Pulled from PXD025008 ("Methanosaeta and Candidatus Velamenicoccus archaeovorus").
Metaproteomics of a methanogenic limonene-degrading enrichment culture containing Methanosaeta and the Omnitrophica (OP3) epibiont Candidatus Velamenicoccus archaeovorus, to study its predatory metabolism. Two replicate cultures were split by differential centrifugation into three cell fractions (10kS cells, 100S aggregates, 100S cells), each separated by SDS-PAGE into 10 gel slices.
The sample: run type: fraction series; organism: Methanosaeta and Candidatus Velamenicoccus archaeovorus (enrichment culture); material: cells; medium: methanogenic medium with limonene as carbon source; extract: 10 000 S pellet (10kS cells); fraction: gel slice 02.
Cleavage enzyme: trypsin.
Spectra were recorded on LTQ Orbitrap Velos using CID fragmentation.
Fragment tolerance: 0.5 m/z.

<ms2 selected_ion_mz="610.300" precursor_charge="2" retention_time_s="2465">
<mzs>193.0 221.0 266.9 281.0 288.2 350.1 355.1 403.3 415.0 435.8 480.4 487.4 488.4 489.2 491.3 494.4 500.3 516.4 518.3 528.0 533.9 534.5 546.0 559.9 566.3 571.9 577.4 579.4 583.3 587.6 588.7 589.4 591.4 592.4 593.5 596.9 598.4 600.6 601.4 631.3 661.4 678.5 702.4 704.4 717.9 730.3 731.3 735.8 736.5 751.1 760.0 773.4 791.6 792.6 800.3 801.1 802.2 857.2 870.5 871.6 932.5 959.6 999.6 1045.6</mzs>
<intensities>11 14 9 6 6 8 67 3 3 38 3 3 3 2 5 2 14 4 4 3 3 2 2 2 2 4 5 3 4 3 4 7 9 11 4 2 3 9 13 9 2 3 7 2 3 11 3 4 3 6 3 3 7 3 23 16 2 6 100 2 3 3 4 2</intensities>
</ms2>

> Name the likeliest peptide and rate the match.
GYEPAADLDIR (high)

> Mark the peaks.
m/z 193.0: a2
m/z 221.0: b2
m/z 288.2: y2
m/z 350.1: b3
m/z 403.3: y3
m/z 435.8: y8++
m/z 500.3: y9++ or b5-H2O
m/z 516.4: y4
m/z 518.3: b5
m/z 589.4: b6
m/z 601.4: p-H2O++
m/z 631.3: y5
m/z 702.4: y6
m/z 704.4: b7
m/z 773.4: y7
m/z 800.3: b8-NH3
m/z 870.5: y8
m/z 871.6: y8 isotope
m/z 932.5: b9
m/z 999.6: y9
m/z 1045.6: b10

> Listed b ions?
b2, b3, b5, b6, b7, b9 and b10.

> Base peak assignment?
Peak at m/z 870.5, assigned y8: the last 8 residues (PAADLDIR), charge 1+.

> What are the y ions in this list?
y2, y3, y4, y5, y6, y7, y8 and y9.

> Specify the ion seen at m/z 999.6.
Assignment for m/z 999.6: y9, i.e. the last 9 residues (EPAADLDIR), charge 1+.